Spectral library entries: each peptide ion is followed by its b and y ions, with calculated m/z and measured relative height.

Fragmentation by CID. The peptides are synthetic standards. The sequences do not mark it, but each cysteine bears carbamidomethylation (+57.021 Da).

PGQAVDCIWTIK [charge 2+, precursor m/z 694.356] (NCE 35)
260.197 ... 64 (y2)
283.140 ... 269 (b3)
354.177 ... 236 (b4)
361.245 ... 150 (y3)
453.246 ... 215 (b5)
468.236 ... 21 (y7++)
517.771 ... 11 (y8++)
547.324 ... 419 (y4)
553.289 ... 11 (y9++)
568.273 ... 354 (b6)
617.318 ... 107 (y10++)
645.829 ... 86 (y11++)
660.408 ... 140 (y5)
728.303 ... 43 (b7)
820.439 ... 634 (y6)
841.387 ... 311 (b8)
935.466 ... 999 (y7)
1027.467 ... 129 (b9)
1034.534 ... 591 (y8)
1105.571 ... 451 (y9)
1128.514 ... 97 (b10)
1233.630 ... 43 (y10)
1241.598 ... 107 (b11)
1290.651 ... 107 (y11)

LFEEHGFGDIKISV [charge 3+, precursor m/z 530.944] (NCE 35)
205.118 ... 20 (y2)
261.160 ... 150 (b2)
318.202 ... 10 (y3)
357.166 ... 10 (b6++)
390.202 ... 10 (b3)
430.701 ... 30 (b7++)
446.297 ... 60 (y4)
459.211 ... 30 (b8++)
468.263 ... 10 (y9++)
516.725 ... 50 (b9++)
519.245 ... 40 (b4)
536.793 ... 30 (y10++)
559.381 ... 100 (y5)
573.267 ... 20 (b10++)
601.314 ... 60 (y11++)
637.314 ... 50 (b11++)
665.836 ... 999 (y12++)
674.408 ... 30 (y6)
693.856 ... 70 (b12++)
713.325 ... 20 (b6)
731.430 ... 110 (y7)
737.372 ... 90 (b13++)
739.370 ... 849 (y13++)
860.394 ... 10 (b7)
935.520 ... 30 (y9)
1032.442 ... 20 (b9)
1145.526 ... 10 (b10)

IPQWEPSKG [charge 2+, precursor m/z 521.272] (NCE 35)
204.134 ... 10 (y2)
211.144 ... 20 (b2)
339.203 ... 10 (b3)
388.219 ... 150 (y4)
416.203 ... 30 (y7++)
464.730 ... 999 (y8++)
654.325 ... 100 (b5)
703.341 ... 100 (y6)
831.400 ... 80 (y7)
838.409 ... 60 (b7)
928.452 ... 60 (y8)

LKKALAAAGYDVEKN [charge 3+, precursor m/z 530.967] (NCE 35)
185.644 ... 20 (b3++)
221.163 ... 20 (b4++)
242.186 ... 40 (b2)
261.156 ... 60 (y2)
277.705 ... 20 (b5++)
302.650 ... 10 (y5++)
313.223 ... 50 (b6++)
348.742 ... 140 (b7++)
370.281 ... 110 (b3)
384.261 ... 380 (b8++)
390.198 ... 130 (y3)
412.771 ... 270 (b9++)
441.318 ... 70 (b4)
448.211 ... 210 (y8++)
483.730 ... 50 (y9++)
489.267 ... 200 (y4)
494.303 ... 340 (b10++)
519.249 ... 150 (y10++)
551.816 ... 280 (b11++)
554.402 ... 50 (b5)
575.791 ... 20 (y11++)
601.351 ... 210 (b12++)
604.294 ... 450 (y5)
611.309 ... 40 (y12++)
625.440 ... 170 (b6)
665.872 ... 210 (b13++)
675.357 ... 190 (y13++)
696.477 ... 250 (b7)
729.919 ... 999 (b14++)
739.404 ... 70 (y14++)
767.357 ... 290 (y6)
824.378 ... 430 (y7)
895.416 ... 90 (y8)
966.453 ... 20 (y9)
987.599 ... 10 (b10)
1102.625 ... 10 (b11)

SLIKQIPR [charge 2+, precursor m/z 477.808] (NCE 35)
175.119 ... 40 (y1)
201.123 ... 240 (b2)
272.172 ... 220 (y2)
314.207 ... 80 (b3)
321.208 ... 230 (y5++)
377.750 ... 679 (y6++)
385.256 ... 330 (y3)
434.292 ... 90 (y7++)
442.302 ... 30 (b4)
513.314 ... 999 (y4)
570.361 ... 80 (b5)
641.409 ... 789 (y5)
683.445 ... 90 (b6)
754.493 ... 310 (y6)
780.498 ... 10 (b7)

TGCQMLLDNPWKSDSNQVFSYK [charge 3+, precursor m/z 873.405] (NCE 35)
310.176 ... 20 (y2)
319.107 ... 30 (b3)
397.208 ... 80 (y3)
447.166 ... 40 (b4)
486.743 ... 20 (y8++)
544.277 ... 160 (y4)
578.206 ... 90 (b5)
587.772 ... 20 (y10++)
643.345 ... 100 (y5)
651.820 ... 120 (y11++)
691.290 ... 120 (b6)
722.839 ... 20 (b12++)
744.859 ... 60 (y12++)
766.355 ... 40 (b13++)
771.404 ... 60 (y6)
793.386 ... 330 (y13++)
804.374 ... 130 (b7)
823.869 ... 220 (b14++)
850.407 ... 539 (y14++)
885.446 ... 60 (y7)
907.921 ... 619 (y15++)
919.401 ... 110 (b8)
924.406 ... 40 (b16++)
964.463 ... 819 (y16++)
972.479 ... 240 (y8)
988.435 ... 90 (b17++)
1021.005 ... 999 (y17++)
1033.444 ... 80 (b9)
1037.970 ... 90 (b18++)
1086.525 ... 749 (y18++)
1087.505 ... 320 (y9)
1111.504 ... 130 (b19++)
1130.497 ... 20 (b10)
1150.554 ... 589 (y19++)
1155.020 ... 20 (b20++)
1174.537 ... 280 (y10)
1230.570 ... 110 (y20++)
1236.552 ... 40 (b21++)
1259.080 ... 30 (y21++)
1302.632 ... 20 (y11)
1316.576 ... 70 (b11)
1444.671 ... 10 (b12)

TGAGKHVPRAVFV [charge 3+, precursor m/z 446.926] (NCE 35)
159.076 ... 30 (b2)
230.114 ... 10 (b3)
265.155 ... 80 (y2)
276.648 ... 30 (b6++)
326.182 ... 250 (b7++)
344.711 ... 100 (y6++)
374.709 ... 20 (b8++)
394.245 ... 50 (y7++)
415.230 ... 30 (b5)
435.260 ... 20 (y4)
462.774 ... 20 (y8++)
488.278 ... 20 (b10++)
537.812 ... 310 (b11++)
552.289 ... 90 (b6)
555.333 ... 110 (y10++)
590.851 ... 130 (y11++)
591.361 ... 140 (y5)
611.346 ... 999 (b12++)
619.362 ... 110 (y12++)
651.357 ... 60 (b7)
688.414 ... 370 (y6)
787.482 ... 20 (y7)

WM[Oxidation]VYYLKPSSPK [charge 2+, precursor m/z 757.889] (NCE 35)
244.166 ... 95 (y2)
331.198 ... 95 (y3)
334.122 ... 285 (b2)
433.190 ... 166 (b3)
515.282 ... 999 (y5)
541.798 ... 71 (y9++)
591.332 ... 119 (y10++)
596.254 ... 143 (b4)
636.310 ... 48 (b10++)
643.377 ... 500 (y6)
664.850 ... 95 (y11++)
684.836 ... 119 (b11++)
872.401 ... 262 (b6)
919.525 ... 476 (y8)
1000.496 ... 48 (b7)
1082.588 ... 547 (y9)
1181.656 ... 809 (y10)
1271.613 ... 143 (b10)
1368.666 ... 48 (b11)

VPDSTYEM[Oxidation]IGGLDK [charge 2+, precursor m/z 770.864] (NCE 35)
262.140 ... 30 (y2)
312.155 ... 30 (b3)
375.224 ... 10 (y3)
399.187 ... 20 (b4)
432.245 ... 50 (y4)
489.267 ... 160 (y5)
500.235 ... 20 (b5)
602.351 ... 80 (y6)
663.298 ... 30 (b6)
721.329 ... 999 (y13++)
749.386 ... 100 (y7)
792.341 ... 30 (b7)
878.429 ... 150 (y8)
939.376 ... 30 (b8)
1041.492 ... 200 (y9)
1052.460 ... 50 (b9)
1109.482 ... 20 (b10)
1142.540 ... 100 (y10)
1166.503 ... 20 (b11)
1229.572 ... 120 (y11)
1279.588 ... 30 (b12)
1344.599 ... 130 (y12)
1394.614 ... 40 (b13)
1441.651 ... 20 (y13)

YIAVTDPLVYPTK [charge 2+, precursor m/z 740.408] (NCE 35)
277.155 ... 230 (b2)
345.213 ... 180 (y3)
348.192 ... 210 (b3)
447.260 ... 170 (b4)
508.277 ... 649 (y4)
548.308 ... 80 (b5)
602.335 ... 70 (y11++)
607.345 ... 30 (y5)
658.877 ... 20 (y12++)
663.335 ... 180 (b6)
817.482 ... 370 (y7)
873.472 ... 60 (b8)
932.509 ... 310 (y8)
972.540 ... 509 (b9)
1033.556 ... 999 (y9)
1132.625 ... 270 (y10)
1135.603 ... 240 (b10)
1203.662 ... 919 (y11)
1333.704 ... 20 (b12)

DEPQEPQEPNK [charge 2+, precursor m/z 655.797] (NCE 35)
358.208 ... 50 (y3)
533.762 ... 999 (y9++)
599.231 ... 80 (b5)
712.362 ... 140 (y6)
841.405 ... 40 (y7)
953.385 ... 60 (b8)
1066.516 ... 30 (y9)

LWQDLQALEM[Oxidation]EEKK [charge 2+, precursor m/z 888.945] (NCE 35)
275.208 ... 90 (y2)
300.171 ... 220 (b2)
404.250 ... 70 (y3)
428.229 ... 130 (b3)
497.250 ... 30 (y8++)
533.293 ... 100 (y4)
543.256 ... 280 (b4)
617.821 ... 100 (y10++)
656.340 ... 270 (b5)
675.334 ... 60 (y11++)
680.328 ... 400 (y5)
739.364 ... 659 (y12++)
784.399 ... 210 (b6)
809.371 ... 589 (y6)
815.893 ... 40 (b13++)
832.403 ... 440 (y13++)
855.436 ... 250 (b7)
922.455 ... 529 (y7)
968.520 ... 180 (b8)
993.492 ... 999 (y8)
1097.563 ... 160 (b9)
1121.551 ... 559 (y9)
1234.635 ... 500 (y10)
1244.598 ... 60 (b10)
1349.662 ... 490 (y11)
1373.641 ... 70 (b11)
1477.720 ... 190 (y12)
1502.683 ... 160 (b12)
1630.778 ... 70 (b13)

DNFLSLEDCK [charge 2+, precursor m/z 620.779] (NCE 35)
230.077 ... 140 (b2)
307.143 ... 90 (y2)
377.146 ... 360 (b3)
422.170 ... 180 (y3)
490.230 ... 270 (b4)
506.244 ... 70 (y8++)
551.213 ... 270 (y4)
563.266 ... 20 (y9++)
577.262 ... 100 (b5)
664.297 ... 260 (y5)
690.346 ... 60 (b6)
751.329 ... 999 (y6)
819.388 ... 80 (b7)
864.413 ... 460 (y7)
934.415 ... 70 (b8)
1011.482 ... 200 (y8)
1094.446 ... 30 (b9)